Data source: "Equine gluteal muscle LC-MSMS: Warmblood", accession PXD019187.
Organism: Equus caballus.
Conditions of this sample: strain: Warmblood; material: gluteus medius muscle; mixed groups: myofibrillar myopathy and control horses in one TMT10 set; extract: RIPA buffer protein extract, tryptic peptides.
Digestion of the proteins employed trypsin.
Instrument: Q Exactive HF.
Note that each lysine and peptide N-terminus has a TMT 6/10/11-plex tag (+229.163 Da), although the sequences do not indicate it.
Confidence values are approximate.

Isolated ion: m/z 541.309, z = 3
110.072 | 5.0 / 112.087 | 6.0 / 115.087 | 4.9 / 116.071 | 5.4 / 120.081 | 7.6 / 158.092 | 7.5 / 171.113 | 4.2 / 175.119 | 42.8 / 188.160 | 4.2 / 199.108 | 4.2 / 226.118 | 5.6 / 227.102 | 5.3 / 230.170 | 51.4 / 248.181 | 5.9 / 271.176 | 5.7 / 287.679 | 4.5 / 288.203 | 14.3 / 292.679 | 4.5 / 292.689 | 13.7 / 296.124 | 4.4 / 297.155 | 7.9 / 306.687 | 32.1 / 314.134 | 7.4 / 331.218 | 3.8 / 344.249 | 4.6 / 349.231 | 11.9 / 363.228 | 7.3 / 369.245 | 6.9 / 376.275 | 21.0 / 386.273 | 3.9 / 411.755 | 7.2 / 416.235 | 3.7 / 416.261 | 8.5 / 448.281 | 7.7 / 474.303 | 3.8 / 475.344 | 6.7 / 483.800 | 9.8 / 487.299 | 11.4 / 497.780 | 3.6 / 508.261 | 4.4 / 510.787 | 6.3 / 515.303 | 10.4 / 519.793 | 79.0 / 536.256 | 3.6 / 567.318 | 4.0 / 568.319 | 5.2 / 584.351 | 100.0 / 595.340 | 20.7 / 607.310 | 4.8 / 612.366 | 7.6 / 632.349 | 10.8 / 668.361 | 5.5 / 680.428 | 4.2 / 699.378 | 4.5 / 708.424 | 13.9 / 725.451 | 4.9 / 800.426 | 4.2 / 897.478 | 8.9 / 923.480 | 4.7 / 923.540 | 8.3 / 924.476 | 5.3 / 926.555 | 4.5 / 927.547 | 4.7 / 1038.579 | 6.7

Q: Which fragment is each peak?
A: Imm-R-NH3 112.087 | y_1-NH3 158.092 | int(PT-CO) 171.113 | y_1 175.119 | int(PT) 199.108 | int(PAG) 226.118 | int(PE) 227.102 | whole tag 230.170 | y_2-NH3 271.176 | y_2 288.203 | y_6 2+ 292.679 | int(PTD-H2O) 296.124 | int(PAGA) 297.155 | b_3 2+ 306.687 | int(PTD) 314.134 | b_4 2+ 363.228 | b_1 386.273 | b_5 2+ 411.755 | y_4 416.261 | y_5 487.299 | b_7-H2O 2+ 510.787 | b_7 2+ 519.793 | b_8 2+ 568.319 | y_6 584.351 | b_3-NH3 595.340 | b_3 612.366 | b_10 2+ 632.349 | y_7 699.378 | b_4-NH3 708.424 | b_4 725.451 | y_8 800.426 | y_9 897.478 | b_7 1038.579

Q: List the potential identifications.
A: RPELPTDPAGALR
Conf.: almost certain

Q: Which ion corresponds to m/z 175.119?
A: Identity of m/z 175.119: y_1 - the last residue (R), charge 1+.